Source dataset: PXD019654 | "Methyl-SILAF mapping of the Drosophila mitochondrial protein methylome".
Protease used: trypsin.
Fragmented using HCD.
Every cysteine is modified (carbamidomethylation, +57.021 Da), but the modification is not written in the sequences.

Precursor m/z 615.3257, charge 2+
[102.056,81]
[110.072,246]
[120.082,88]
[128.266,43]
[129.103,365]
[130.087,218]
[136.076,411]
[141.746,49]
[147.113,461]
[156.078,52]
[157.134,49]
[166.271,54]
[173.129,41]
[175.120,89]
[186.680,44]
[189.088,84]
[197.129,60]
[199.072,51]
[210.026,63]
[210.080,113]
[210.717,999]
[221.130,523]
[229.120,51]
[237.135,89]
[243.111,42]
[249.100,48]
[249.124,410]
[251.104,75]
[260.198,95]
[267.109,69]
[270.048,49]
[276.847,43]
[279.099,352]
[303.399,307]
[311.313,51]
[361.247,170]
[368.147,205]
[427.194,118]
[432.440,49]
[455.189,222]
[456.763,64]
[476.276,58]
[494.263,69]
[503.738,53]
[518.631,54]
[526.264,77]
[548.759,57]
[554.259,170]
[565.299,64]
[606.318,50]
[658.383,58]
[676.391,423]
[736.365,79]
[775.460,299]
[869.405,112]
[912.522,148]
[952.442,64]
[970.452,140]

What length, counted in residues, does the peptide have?
Peptide length = 11 residues.

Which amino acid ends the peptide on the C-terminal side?
The residue is lysine (K).

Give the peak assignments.
y1 +K at 147.113, y2 +I at 260.198, y3 +T at 361.247, y4 +D at 476.276, y6 +SL at 676.391, y7 +V at 775.460, y8 +H at 912.522, y8^2 at 456.763, b2 +TS at 189.088, b4 +EH at 455.189, b5 +V at 554.259, b8 +SLD at 869.405, b9 +T at 970.452, y1-H2O at 129.103, y1-NH3 at 130.087, y6-H2O at 658.383, b7-H2O at 736.365, b9-H2O at 952.442, a4 at 427.194, a5 at 526.264, precursor-H2O^2 at 606.318, imm(E) at 102.056, imm(H) at 110.072

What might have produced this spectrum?
TSEHVSLDTIK, 99%

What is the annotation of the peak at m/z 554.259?
Identity of m/z 554.259: b5 - the first 5 residues (TSEHV), charge 1+.